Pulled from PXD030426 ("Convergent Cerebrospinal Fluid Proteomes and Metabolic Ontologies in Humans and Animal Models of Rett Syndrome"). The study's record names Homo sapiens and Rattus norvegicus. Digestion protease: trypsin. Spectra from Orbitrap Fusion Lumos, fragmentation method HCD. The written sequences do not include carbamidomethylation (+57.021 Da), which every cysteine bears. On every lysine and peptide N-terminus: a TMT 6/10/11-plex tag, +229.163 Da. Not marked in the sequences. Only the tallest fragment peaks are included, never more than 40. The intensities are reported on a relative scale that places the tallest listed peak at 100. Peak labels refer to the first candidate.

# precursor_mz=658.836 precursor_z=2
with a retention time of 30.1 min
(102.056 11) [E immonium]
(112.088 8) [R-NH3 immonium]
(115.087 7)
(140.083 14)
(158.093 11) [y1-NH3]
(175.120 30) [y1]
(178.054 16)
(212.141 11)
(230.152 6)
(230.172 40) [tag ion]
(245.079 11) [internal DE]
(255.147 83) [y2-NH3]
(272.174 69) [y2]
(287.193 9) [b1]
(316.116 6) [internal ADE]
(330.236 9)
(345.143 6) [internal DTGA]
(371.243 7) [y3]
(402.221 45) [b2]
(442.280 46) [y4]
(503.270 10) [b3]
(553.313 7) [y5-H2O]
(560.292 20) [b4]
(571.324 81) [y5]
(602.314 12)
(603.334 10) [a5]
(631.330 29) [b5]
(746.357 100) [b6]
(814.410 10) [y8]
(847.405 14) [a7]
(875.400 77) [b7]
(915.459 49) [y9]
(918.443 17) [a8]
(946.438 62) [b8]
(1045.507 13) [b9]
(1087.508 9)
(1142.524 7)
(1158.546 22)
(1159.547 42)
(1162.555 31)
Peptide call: GDTGADEAVPR
ID confidence: firm, 99%
Formula: C51[13C]4H90N15[15N]O21
Theoretical neutral mass: 1315.6571 Da
Bonds covered: 10 of 10
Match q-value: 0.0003
Organism: Homo sapiens
Order not shown by the fragments: none